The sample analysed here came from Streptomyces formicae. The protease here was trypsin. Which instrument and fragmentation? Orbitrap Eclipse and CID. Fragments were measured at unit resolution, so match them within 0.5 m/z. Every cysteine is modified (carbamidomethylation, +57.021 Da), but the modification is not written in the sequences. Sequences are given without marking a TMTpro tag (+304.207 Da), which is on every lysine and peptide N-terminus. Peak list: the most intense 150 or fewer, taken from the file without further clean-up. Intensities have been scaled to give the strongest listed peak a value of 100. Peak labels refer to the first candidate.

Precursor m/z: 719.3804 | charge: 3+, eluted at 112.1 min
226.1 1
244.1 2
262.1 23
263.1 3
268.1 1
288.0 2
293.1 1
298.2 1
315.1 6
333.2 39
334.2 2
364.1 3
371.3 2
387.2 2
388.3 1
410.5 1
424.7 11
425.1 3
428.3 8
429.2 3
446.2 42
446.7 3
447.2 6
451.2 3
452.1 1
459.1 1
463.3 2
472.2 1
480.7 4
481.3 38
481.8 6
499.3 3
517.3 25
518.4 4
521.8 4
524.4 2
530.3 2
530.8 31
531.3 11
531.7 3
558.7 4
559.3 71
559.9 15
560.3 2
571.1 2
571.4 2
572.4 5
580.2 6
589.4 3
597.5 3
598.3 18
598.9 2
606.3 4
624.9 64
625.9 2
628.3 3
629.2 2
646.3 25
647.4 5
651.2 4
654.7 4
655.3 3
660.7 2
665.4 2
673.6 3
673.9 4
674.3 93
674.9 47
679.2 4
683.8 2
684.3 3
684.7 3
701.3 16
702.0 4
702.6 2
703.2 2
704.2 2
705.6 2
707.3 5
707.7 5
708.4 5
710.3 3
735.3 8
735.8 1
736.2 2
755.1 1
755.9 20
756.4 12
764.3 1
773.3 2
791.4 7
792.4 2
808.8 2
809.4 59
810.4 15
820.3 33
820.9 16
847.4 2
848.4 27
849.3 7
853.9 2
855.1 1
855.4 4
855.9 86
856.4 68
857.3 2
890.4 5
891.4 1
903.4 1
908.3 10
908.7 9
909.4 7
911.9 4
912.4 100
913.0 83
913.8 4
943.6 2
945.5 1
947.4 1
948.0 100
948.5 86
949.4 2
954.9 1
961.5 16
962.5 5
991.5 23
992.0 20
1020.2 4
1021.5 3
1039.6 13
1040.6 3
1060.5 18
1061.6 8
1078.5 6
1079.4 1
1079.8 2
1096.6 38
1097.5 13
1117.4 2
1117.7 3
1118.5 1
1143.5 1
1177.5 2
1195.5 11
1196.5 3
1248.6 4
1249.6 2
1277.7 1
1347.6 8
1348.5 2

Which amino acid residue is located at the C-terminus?
Arginine, i.e. R.

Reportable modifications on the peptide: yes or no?
No, none to report.

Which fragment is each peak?
  262.1 y2
  315.1 y3-H2O
  333.2 y3
  428.3 y4-H2O
  446.2 y4
  481.3 b6++
  499.3 y5-H2O
  517.3 y5
  518.4 y5 13C
  530.8 b7++
  559.3 b8++
  598.3 y11++
  606.3 b3
  624.9 b9++
  628.3 y6-H2O
  646.3 y6
  647.4 y6 13C
  674.3 b10++
  735.3 b4
  755.9 b11++
  791.4 y7-H2O
  809.4 y7
  810.4 y7 13C
  820.3 b12++
  848.4 b5
  849.3 b5 13C
  855.9 b13++
  890.4 y8-H2O
  891.4 y8-H2O 13C
  908.3 y8
  912.4 b14++
  948.0 b15++
  961.5 b6
  962.5 b6 13C
  991.5 b16++
  1021.5 y9-H2O
  1039.6 y9
  1040.6 y9 13C
  1060.5 b7
  1061.6 b7 13C
  1078.5 y10-H2O
  1079.4 y10-H2O 13C
  1096.6 y10
  1097.5 y10 13C
  1117.7 b8
  1195.5 y11
  1196.5 y11 13C
  1248.6 b9
  1249.6 b9 13C
  1347.6 b10
  1348.5 b10 13C

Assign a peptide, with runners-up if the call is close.
DADELLVGMVYEAIASR
ID confidence: firm
Alternative assignments: none found

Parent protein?
UDP-N-acetylglucosamine--N-acetylmuramyl-(pentapeptide) pyrophosphoryl-undecaprenol N-acetylglucosamine transferase (murG, A0A291Q647), residues 345 to 361.

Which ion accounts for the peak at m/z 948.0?
It is b15++ at m/z 948.0: the first 15 residues (DADELLVGMVYEAIA), charge 2+.

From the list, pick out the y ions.
y2, y3, y4, y5, y6, y7, y8, y9, y10 and y11.

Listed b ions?
b3, b4, b5, b6, b7, b8, b9, b10, b11, b12, b13, b14, b15 and b16.